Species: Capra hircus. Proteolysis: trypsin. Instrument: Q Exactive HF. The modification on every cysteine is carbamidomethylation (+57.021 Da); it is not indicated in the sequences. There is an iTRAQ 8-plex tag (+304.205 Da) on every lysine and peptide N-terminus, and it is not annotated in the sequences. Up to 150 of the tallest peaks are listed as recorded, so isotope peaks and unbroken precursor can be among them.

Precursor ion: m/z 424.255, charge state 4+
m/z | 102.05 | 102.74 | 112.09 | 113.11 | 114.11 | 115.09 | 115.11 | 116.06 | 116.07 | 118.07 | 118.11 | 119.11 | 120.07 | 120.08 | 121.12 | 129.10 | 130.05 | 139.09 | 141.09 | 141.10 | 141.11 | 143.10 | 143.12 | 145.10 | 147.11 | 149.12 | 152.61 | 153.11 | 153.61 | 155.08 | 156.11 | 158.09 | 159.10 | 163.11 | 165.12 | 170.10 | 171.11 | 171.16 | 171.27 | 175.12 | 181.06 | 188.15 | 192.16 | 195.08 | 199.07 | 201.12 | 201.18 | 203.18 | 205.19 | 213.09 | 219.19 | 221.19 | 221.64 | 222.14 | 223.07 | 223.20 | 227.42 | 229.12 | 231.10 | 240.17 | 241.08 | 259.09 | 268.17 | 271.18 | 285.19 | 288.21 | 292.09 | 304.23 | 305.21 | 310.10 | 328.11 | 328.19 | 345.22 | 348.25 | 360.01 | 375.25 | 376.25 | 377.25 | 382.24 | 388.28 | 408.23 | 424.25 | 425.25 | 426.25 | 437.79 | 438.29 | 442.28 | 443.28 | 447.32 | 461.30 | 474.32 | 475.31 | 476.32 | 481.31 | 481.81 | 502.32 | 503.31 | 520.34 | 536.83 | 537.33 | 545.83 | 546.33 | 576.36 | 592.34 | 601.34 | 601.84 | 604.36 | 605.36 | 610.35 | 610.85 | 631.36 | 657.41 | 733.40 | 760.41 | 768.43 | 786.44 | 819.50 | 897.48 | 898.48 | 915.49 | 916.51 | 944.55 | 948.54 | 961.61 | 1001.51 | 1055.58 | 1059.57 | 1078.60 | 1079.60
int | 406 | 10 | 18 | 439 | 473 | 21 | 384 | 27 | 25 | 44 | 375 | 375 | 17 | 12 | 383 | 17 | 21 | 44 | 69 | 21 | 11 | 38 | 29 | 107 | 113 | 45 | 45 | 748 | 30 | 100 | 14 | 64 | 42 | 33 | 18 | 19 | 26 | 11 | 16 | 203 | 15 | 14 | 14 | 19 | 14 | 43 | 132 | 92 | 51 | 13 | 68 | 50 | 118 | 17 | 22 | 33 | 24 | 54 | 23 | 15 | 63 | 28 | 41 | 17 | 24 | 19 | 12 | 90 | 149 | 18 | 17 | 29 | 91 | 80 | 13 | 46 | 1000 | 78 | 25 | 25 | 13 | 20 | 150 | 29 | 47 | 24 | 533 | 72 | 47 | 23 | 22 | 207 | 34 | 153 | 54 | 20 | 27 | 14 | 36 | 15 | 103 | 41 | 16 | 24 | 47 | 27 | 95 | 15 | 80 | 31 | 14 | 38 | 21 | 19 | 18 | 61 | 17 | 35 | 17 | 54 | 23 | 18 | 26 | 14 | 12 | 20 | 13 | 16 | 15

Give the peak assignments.
376.25 -> b1+, 442.28 -> y4+, 114.11 -> reporter, 113.11 -> reporter, 102.05 -> immonium E, 115.11 -> reporter, 121.12 -> reporter, 118.11 -> reporter, 119.11 -> reporter, 475.31 -> b2+, 175.12 -> y1+, 481.31 -> y6++, 221.64 -> y4++, 545.83 -> y7++, 155.08 -> PG internal, 604.36 -> b3+, 345.22 -> y3+, 348.25 -> a1+, 610.35 -> y8++, 377.25 -> b1+ isotope, 443.28 -> y4+ isotope, 158.09 -> y1-NH3+, 241.08 -> EE-H2O internal, 229.12 -> VE internal, 481.81 -> y6++ isotope, 447.32 -> a2+, 601.34 -> y8-H2O++, 437.79 -> y5++, 201.12 -> VE-CO internal, 268.17 -> PGL internal, 546.33 -> y7++ isotope, 536.83 -> y7-H2O++, 476.32 -> b2+ isotope, 610.85 -> y8++ isotope, 143.12 -> GL-CO internal, 328.19 -> y3-NH3+, 259.09 -> EE internal, 601.84 -> y8-H2O++ isotope, 171.11 -> GL internal, 438.29 -> y5++ isotope, 231.10 -> EE-CO internal, 733.40 -> b4+, 424.25 -> p++++, 288.21 -> y2+, 112.09 -> immonium R-NH3, 222.14 -> y4++ isotope, 271.18 -> y2-NH3+, 576.36 -> a3+, 605.36 -> b3+ isotope, 537.33 -> y7-H2O++ isotope, 961.61 -> y6+, 520.34 -> SK internal

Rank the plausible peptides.
AVEESKPGLR (0.99)